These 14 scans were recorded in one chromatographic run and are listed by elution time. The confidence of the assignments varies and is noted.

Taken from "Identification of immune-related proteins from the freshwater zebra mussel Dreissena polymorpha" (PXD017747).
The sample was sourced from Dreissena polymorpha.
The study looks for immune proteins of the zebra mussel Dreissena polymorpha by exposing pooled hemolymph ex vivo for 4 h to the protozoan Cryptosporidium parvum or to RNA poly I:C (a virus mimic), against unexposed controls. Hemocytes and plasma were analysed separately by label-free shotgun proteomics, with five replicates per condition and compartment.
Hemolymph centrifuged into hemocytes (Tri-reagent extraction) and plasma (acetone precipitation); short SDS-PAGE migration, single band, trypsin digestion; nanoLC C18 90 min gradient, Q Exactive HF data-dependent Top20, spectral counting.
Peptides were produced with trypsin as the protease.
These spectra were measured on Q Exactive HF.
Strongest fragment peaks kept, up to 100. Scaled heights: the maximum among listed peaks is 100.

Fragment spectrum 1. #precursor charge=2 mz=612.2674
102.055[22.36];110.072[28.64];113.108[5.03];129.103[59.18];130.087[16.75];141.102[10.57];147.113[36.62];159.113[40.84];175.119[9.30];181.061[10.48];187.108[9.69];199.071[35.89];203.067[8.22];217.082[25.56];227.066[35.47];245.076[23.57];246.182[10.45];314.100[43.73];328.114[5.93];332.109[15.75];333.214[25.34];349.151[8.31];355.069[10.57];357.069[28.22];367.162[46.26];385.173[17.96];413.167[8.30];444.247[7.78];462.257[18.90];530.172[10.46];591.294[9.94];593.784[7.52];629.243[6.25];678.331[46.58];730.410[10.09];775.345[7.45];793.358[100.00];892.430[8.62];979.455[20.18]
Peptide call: no reliable match
Neutral mass: 1222.520 Da

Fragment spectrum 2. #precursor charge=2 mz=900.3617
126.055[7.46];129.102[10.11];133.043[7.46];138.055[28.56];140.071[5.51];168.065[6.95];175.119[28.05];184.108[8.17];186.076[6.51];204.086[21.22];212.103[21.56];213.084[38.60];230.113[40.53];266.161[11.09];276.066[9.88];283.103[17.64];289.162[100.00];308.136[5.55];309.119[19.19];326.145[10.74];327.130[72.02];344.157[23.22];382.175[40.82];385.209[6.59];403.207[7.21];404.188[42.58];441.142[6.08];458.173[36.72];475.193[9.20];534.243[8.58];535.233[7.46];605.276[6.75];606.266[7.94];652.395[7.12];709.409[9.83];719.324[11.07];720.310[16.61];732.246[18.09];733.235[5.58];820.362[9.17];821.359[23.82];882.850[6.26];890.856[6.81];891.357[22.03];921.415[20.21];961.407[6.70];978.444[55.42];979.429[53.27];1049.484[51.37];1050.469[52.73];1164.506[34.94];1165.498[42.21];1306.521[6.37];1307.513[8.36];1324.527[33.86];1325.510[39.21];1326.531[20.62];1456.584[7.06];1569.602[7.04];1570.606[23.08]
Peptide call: QTNMC(+57.02)DAGTTNAMN(+0.98)GGR
Chance of being right: 0.98
Intensity explained: 60%
Neutral mass: 1798.709 Da
Fragment matches: y1 (175.119) | y3 (289.162) | y4 (404.188) | y5 (535.233) | y6 (606.266) | y7 (720.310) | y8 (821.359) | y10 (979.429) | y11 (1050.469) | y12 (1165.498) | y13 (1325.510) | y15 (1570.606) | b2 (230.113) | b3 (344.157) | b4 (475.193) | y10-18 (961.407) | y13-18 (1307.513) | b2-18 (212.103) | b2-17 (213.084) | b3-18 (326.145) | b3-17 (327.130) | b4-17 (458.173) | b6-18 (732.246) | b6-17 (733.235) | precursor-18^2 (891.357) | int C(+57.02)D (276.066) | imm(C(cam)) (133.043)

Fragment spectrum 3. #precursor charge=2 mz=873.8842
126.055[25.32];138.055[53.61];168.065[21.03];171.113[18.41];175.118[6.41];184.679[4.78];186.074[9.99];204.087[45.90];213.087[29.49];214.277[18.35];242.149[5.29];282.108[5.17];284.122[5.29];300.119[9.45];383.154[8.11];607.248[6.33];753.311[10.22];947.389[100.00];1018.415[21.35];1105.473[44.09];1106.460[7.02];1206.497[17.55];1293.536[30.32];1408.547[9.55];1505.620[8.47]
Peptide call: IGAPDSTSAPNEC(+57.02)E(+14.02)ER
Chance of being right: 0.45
Could also be: IGAPDSTSAPNEC(+57.02)EE(+14.02)R 0.45
Neutral mass: 1745.754 Da
Fragment matches (best match): y1 (175.118) | y4 (607.248) | y7 (947.389) | y8 (1018.415) | y9 (1105.473) | y10 (1206.497) | y11 (1293.536) | y12 (1408.547) | y13 (1505.620) | y13^2 (753.311) | b2 (171.113) | b3 (242.149) | int PD (213.087) | int PDS-18 (282.108) | int APD (284.122) | int PDS (300.119)

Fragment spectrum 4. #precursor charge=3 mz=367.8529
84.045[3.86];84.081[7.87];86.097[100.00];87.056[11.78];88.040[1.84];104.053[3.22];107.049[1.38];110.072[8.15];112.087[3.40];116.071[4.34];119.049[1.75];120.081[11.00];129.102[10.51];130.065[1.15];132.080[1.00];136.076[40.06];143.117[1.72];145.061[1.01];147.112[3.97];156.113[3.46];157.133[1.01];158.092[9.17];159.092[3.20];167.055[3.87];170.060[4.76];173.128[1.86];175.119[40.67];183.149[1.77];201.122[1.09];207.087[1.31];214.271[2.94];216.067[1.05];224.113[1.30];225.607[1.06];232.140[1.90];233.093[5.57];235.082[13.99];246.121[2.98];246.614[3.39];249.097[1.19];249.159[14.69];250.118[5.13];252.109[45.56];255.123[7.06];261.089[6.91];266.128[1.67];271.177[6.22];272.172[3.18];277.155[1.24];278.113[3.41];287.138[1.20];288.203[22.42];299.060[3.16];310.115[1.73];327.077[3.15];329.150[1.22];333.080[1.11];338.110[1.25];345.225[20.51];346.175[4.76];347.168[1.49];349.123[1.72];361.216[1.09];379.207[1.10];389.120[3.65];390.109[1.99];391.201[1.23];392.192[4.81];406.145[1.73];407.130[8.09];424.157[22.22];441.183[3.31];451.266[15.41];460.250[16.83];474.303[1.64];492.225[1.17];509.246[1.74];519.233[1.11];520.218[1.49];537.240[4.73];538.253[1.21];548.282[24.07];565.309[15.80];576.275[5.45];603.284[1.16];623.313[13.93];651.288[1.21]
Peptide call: NHN(+0.98)GINYLR
Chance of being right: 0.95
Intensity explained: 67%
Neutral mass: 1100.537 Da
Fragment matches: y1 (175.119) | y2 (288.203) | y3 (451.266) | y4 (565.309) | b2 (252.109) | b4 (424.157) | b5 (537.240) | b6 (651.288) | y1-17 (158.092) | y2-17 (271.177) | y4-17 (548.282) | b2-17 (235.082) | b3-18 (349.123) | b4-18 (406.145) | b4-17 (407.130) | b5-18 (519.233) | b5-17 (520.218) | a1 (87.056) | a2 (224.113) | a5 (509.246) | int YL-28 (249.159) | int NY-28 (250.118) | int YL (277.155) | int NY (278.113) | int HN(+0.98)G (310.115) | imm(L/I) (86.097) | imm(H) (110.072) | imm(R-17) (112.087) | imm(Y) (136.076)

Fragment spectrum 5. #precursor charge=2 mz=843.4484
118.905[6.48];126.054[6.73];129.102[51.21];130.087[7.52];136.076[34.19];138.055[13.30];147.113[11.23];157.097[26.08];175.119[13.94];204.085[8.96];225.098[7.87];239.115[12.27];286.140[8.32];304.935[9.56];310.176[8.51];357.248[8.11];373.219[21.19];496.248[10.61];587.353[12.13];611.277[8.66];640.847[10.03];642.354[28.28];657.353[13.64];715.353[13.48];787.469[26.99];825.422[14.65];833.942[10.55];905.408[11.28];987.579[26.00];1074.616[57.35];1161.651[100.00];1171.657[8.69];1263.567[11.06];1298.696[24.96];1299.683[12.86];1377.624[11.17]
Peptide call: GVETHSSTVTVTLPTR isolated at M+1
Chance of being right: 0.99
Intensity explained: 63%
Neutral mass: 1684.882 Da (M+1 peak)
Fragment matches: y1 (175.119) | y3 (373.219) | y5 (587.353) | y7 (787.469) | y9 (987.579) | y10 (1074.616) | y11 (1161.651) | y12 (1298.696) | b2 (157.097) | b3 (286.140) | b6 (611.277) | y12-18^2 (640.847) | a2 (129.102) | precursor-18^2 (833.942) | int HS (225.098) | int TH (239.115)

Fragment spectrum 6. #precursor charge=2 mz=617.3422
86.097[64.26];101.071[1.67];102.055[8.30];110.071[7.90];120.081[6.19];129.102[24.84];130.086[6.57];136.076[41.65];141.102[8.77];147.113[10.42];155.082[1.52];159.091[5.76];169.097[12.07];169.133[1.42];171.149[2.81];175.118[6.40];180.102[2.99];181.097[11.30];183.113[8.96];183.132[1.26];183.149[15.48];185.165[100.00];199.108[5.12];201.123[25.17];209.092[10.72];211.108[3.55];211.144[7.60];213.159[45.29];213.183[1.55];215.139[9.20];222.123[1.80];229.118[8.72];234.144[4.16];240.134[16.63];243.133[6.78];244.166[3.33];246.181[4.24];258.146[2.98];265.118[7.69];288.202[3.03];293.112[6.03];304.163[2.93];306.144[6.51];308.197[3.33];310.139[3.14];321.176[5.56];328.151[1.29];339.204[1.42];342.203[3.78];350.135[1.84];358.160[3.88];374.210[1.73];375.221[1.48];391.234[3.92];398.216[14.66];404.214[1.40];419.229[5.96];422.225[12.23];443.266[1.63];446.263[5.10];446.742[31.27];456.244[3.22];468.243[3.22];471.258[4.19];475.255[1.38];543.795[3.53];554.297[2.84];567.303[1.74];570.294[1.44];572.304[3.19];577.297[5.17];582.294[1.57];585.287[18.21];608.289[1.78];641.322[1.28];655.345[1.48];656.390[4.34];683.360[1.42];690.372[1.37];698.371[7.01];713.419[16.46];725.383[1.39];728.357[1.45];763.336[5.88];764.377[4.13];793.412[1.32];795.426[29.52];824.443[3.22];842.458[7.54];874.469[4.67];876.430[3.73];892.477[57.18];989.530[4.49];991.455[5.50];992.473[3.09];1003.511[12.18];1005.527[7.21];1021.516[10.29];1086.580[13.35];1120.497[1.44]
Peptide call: VIEPPLYTSSK
Chance of being right: 0.75
Neutral mass: 1232.670 Da
Fragment matches: y1 (147.113) | y2 (234.144) | y3 (321.176) | y4 (422.225) | y5 (585.287) | y6 (698.371) | y7 (795.426) | y7^2 (398.216) | y8 (892.477) | y8^2 (446.742) | y9 (1021.516) | b2 (213.159) | b3 (342.203) | y1-18 (129.102) | y1-17 (130.086) | y4-18 (404.214) | y8-18 (874.469) | y9-18 (1003.511) | a2 (185.165) | int PL-28 (183.149) | int PL (211.144) | int IE-28 (215.139) | int IE (243.133) | int YT (265.118) | int PPL (308.197) | int PLY (374.210) | int PPLY (471.258) | int PLYT (475.255) | int PPLYT (572.304) | imm(L/I) (86.097) | imm(E) (102.055) | imm(Y) (136.076)

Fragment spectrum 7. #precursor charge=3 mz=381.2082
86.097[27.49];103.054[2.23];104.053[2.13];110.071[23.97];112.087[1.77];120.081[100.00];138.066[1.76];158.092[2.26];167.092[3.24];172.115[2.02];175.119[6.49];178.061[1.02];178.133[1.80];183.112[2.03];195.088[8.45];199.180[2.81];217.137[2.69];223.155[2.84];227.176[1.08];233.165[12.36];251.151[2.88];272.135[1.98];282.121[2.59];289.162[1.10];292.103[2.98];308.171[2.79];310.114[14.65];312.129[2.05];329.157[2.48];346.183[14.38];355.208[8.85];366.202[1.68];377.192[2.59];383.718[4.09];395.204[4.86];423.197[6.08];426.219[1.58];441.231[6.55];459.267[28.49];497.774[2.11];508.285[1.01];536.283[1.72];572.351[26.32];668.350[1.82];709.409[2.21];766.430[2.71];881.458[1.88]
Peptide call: FLDGHLLGNR
Chance of being right: 0.75
Neutral mass: 1140.603 Da
Fragment matches: y1 (175.119) | y2 (289.162) | y3 (346.183) | y4 (459.267) | y5 (572.351) | y6 (709.409) | y6^2 (355.208) | y7 (766.430) | y7^2 (383.718) | y8 (881.458) | y8^2 (441.231) | y9^2 (497.774) | y1-17 (158.092) | y2-17 (272.135) | y3-17 (329.157) | a2 (233.165) | int GH-28 (167.092) | int GH (195.088) | int LL-28 (199.180) | int HL-28 (223.155) | int LL (227.176) | int HL (251.151) | int GHL (308.171) | int DGH (310.114) | int LDGH (423.197) | imm(L/I) (86.097) | imm(H) (110.071) | imm(R-17) (112.087) | imm(F) (120.081)

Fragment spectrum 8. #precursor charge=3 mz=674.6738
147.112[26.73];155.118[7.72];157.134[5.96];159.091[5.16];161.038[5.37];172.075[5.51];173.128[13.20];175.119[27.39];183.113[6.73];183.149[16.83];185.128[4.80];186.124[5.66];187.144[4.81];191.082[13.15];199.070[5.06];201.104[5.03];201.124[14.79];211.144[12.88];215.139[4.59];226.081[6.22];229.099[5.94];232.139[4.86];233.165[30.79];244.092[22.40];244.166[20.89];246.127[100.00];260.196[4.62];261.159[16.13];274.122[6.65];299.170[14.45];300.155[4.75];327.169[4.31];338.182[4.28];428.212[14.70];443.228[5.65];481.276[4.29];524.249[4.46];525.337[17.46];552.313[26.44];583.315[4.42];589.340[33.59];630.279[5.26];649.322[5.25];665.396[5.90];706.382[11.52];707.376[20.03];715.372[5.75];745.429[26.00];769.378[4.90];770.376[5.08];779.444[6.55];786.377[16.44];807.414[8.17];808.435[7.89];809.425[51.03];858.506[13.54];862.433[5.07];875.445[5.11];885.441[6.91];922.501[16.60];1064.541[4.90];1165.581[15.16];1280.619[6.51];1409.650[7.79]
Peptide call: C(+57.02)LPLKEDQEENITIYR isolated at M+1
Chance of being right: 0.99
Intensity explained: 26%
Neutral mass: 2021.000 Da (M+1 peak)
Fragment matches: y1 (175.119) | y2 (338.182) | y4 (552.313) | y5 (665.396) | y6 (779.444) | y9 (1165.581) | y10 (1280.619) | y11 (1409.650) | y12^2 (769.378) | b2 (274.122) | a2 (246.127)

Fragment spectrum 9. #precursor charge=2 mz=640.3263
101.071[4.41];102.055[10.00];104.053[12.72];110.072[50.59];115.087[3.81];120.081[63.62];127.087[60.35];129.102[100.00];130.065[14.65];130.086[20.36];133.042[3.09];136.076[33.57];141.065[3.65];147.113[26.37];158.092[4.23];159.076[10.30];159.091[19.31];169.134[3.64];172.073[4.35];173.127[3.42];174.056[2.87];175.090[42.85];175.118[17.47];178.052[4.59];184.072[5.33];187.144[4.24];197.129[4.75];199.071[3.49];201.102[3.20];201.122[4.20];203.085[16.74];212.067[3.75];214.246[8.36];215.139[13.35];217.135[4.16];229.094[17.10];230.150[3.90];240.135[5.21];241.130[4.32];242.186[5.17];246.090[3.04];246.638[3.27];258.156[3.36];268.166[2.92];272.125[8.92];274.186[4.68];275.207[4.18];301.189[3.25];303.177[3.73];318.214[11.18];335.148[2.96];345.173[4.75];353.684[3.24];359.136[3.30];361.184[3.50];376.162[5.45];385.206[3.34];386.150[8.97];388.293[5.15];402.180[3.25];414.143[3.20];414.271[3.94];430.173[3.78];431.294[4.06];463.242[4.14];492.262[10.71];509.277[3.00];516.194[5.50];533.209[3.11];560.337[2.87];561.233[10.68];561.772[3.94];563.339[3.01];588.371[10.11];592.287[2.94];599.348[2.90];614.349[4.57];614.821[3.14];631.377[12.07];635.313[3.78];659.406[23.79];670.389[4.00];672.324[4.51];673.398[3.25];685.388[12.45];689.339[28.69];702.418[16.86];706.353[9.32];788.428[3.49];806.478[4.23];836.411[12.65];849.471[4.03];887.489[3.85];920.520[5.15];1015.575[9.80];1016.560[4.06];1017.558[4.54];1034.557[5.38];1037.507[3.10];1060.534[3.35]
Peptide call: AMNNFAAELK(+43.01)K
Chance of being right: 0.90
Intensity explained: 40%
Neutral mass: 1278.638 Da
Fragment matches: y1 (147.113) | y2 (318.214) | y3 (431.294) | y4 (560.337) | y5 (631.377) | y6 (702.418) | y7 (849.471) | b2 (203.085) | y1-18 (129.102) | y1-17 (130.086) | y2-17 (301.189) | y3-17 (414.271) | y5-17 (614.349) | y6-17 (685.388) | y9-17 (1060.534) | b4-17 (414.143) | a2 (175.090) | int AAE (272.125) | int NNF (376.162) | int AAEL (385.206) | imm(E) (102.055) | imm(M) (104.053) | imm(F) (120.081)

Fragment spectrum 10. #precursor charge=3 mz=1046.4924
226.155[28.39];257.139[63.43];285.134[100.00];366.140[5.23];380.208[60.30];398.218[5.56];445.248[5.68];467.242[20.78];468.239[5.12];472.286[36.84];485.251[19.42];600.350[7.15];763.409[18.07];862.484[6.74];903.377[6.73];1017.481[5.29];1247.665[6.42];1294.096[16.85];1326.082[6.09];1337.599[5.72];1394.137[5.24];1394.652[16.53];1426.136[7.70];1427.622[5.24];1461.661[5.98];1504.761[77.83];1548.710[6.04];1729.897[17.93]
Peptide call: HFLSPADDEM(+15.99)C(+57.02)SPKPC(+57.02)SIGQVYQPSIR isolated at M+2
Chance of being right: 0.85
Intensity explained: 87%
Neutral mass: 3136.455 Da (M+2 peak)
Fragment matches: y4 (472.286) | y5 (600.350) | y6 (763.409) | y7 (862.484) | y11 (1247.665) | y13 (1504.761) | y15 (1729.897) | y23^2 (1326.082) | y25^2 (1426.136) | b2 (285.134) | b3 (398.218) | b4 (485.251) | y23-64^2 (1294.096) | b3-18 (380.208) | b4-18 (467.242) | a2 (257.139) | int PK (226.155)

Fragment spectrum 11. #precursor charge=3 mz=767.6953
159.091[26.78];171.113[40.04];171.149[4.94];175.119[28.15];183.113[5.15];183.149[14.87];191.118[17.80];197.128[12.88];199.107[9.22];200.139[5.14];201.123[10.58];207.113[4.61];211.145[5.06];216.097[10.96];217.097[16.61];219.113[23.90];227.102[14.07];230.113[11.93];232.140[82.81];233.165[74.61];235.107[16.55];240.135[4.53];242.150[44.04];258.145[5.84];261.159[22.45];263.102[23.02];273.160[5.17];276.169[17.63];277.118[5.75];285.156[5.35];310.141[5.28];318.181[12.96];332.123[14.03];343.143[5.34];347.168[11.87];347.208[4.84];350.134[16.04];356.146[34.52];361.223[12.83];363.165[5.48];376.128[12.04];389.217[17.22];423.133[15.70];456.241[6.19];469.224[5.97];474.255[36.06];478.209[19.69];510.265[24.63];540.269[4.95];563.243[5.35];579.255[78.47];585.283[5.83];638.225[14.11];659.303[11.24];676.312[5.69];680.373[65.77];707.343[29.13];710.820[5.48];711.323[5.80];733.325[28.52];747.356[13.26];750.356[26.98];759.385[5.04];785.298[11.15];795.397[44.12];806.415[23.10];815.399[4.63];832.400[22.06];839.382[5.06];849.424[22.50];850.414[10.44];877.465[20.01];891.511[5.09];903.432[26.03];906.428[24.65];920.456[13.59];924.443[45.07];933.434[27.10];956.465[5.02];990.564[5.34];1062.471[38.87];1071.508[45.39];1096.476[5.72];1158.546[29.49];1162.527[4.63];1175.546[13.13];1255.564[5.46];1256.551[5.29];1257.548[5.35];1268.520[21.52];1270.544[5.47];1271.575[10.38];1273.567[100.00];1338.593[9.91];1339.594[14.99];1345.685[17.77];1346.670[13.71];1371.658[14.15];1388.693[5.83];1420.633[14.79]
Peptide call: FDC(+57.02)SQFKPEEIAVK(+43.01)TMDGR
Chance of being right: 0.90
Intensity explained: 29%
Neutral mass: 2300.064 Da
Fragment matches: y1 (175.119) | y2 (232.140) | y3 (347.168) | y4 (478.209) | y5 (579.255) | y6 (750.356) | y7 (849.424) | y8 (920.456) | y12 (1388.693) | b2 (263.102) | b3 (423.133) | b5 (638.225) | b6 (785.298) | b10 (1268.520) | y6-17 (733.325) | y7-17 (832.400) | y8-17 (903.432) | y12-17 (1371.658) | a2 (235.107) | int PEE (356.146) | int SQF (363.165) | int C(+57.02)SQ (376.128) | int PEEIA (540.269)

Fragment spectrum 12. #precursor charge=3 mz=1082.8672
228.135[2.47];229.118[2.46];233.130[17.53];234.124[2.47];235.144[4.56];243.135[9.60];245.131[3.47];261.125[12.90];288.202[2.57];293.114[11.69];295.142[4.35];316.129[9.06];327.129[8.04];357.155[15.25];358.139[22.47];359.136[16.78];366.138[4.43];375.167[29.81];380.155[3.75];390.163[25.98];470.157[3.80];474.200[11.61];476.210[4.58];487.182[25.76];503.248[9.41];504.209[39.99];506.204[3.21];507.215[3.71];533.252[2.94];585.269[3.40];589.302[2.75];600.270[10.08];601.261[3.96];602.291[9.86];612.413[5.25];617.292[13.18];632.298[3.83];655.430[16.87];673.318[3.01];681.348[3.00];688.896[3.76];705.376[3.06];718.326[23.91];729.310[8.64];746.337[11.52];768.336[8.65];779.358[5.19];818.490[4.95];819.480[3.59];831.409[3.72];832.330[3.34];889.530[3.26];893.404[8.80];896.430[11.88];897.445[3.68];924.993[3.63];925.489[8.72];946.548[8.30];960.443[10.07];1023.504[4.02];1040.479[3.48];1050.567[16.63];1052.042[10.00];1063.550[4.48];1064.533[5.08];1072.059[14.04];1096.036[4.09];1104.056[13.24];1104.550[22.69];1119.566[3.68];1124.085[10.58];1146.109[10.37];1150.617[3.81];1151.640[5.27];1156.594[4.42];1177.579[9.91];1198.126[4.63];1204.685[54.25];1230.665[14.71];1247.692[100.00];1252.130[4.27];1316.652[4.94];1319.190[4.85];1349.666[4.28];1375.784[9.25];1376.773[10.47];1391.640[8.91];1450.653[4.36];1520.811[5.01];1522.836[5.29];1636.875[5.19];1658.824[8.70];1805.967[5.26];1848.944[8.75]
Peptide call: NPYEIEFFPNM(+15.99)PDNFKPGFGAYPVK(+43.01)IR
Chance of being right: 0.80
Neutral mass: 3245.580 Da
Fragment matches: y2 (288.202) | y5 (655.430) | y6 (818.490) | y7 (889.530) | y8 (946.548) | y11 (1247.692) | y12 (1375.784) | y13 (1522.836) | y14 (1636.875) | y16^2 (924.993) | y19^2 (1104.056) | y20^2 (1177.579) | b3 (375.167) | b4 (504.209) | b5 (617.292) | b6 (746.337) | b7 (893.404) | b8 (1040.479) | y11-17 (1230.665) | y19-64^2 (1072.059) | b3-18 (357.155) | b3-17 (358.139) | b4-17 (487.182) | b5-17 (600.270) | b6-17 (729.310) | a5 (589.302) | int PY-28 (233.130) | int EI (243.135) | int FP (245.131) | int PY (261.125) | int YE (293.114) | int FF (295.142) | int PDN (327.129) | int PNM(+15.99) (359.136) | int PYE (390.163) | int PDNF (474.200) | int PYEI (503.248) | int FPNM(+15.99) (506.204) | int PDNFK (602.291) | int PYEIEF (779.358) | y19^2+i (1104.550)

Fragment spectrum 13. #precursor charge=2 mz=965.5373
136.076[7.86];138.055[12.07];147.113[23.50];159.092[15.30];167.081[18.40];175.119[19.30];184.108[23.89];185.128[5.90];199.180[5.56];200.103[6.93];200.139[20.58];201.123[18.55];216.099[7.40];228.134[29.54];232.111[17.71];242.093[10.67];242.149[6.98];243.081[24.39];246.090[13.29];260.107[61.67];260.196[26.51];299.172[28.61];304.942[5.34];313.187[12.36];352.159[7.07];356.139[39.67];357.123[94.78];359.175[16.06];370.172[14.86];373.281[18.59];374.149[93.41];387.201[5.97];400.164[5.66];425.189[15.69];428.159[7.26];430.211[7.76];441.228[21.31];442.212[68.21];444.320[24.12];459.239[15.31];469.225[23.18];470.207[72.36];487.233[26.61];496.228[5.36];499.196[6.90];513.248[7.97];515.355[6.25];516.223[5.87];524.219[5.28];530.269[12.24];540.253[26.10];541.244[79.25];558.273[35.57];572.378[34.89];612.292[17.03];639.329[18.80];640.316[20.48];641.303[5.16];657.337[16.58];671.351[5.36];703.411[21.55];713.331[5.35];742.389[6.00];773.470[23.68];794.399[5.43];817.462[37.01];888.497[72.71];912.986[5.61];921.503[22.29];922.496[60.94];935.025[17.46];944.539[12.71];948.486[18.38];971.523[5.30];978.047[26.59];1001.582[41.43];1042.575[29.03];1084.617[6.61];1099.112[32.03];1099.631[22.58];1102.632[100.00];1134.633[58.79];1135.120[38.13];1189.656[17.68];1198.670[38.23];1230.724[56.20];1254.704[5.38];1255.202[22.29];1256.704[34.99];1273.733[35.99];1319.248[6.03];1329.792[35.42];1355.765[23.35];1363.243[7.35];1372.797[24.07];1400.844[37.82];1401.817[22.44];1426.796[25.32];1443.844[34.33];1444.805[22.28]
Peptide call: QMNIAVK(+43.01)TIANMGAALIK
Chance of being right: 0.90
Intensity explained: 59%
Neutral mass: 1929.060 Da
Fragment matches: y1 (147.113) | y2 (260.196) | y3 (373.281) | y4 (444.320) | y5 (515.355) | y6 (572.378) | y7 (703.411) | y8 (817.462) | y9 (888.497) | y10 (1001.582) | y11 (1102.632) | y12 (1273.733) | y13 (1372.797) | y14 (1443.844) | b2 (260.107) | b3 (374.149) | b4 (487.233) | b5 (558.273) | b6 (657.337) | b9 (1042.575) | y11-18 (1084.617) | y12-17 (1256.704) | y13-17 (1355.765) | y14-17 (1426.796) | b2-18 (242.093) | b2-17 (243.081) | b3-18 (356.139) | b3-17 (357.123) | b4-18 (469.225) | b4-17 (470.207) | b5-18 (540.253) | b5-17 (541.244) | b6-18 (639.329) | b6-17 (640.316) | a2 (232.111) | a4 (459.239) | int IA (185.128) | int GAA (200.103) | int NI-28 (200.139) | int NI (228.134) | int MN (246.090) | int NIA (299.172) | int GAAL (313.187) | int MNI (359.175) | int MNIA (430.211)

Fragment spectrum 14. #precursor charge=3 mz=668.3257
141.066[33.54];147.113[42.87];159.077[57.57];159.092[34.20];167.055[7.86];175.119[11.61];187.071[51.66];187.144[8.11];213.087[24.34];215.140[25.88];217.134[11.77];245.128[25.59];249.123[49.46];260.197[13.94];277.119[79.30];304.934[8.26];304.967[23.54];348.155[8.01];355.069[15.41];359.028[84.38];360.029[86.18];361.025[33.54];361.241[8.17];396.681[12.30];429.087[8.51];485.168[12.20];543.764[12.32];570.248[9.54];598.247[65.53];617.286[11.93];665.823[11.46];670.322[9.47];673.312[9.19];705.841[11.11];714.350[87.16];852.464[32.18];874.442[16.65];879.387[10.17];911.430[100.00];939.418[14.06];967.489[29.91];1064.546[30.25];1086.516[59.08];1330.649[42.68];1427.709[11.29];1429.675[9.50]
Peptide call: GEFELPPFPDFGTWTIK + a sodium ion in place of a proton (+21.982 Da) (site open)
Chance of being right: 0.90
Neutral mass: 2001.955 Da
Fragment matches: y1 (147.113) | y2 (260.197) | y3 (361.241) | y7 (852.464) | y9 (1086.516) | y9^2 (543.764) | y11 (1330.649) | y11^2 (665.823) | y12 (1427.709) | y12^2 (714.350) | b2 (187.071) | b6 (673.312) | y12-17^2 (705.841) | a2 (159.077) | imm(W) (159.092)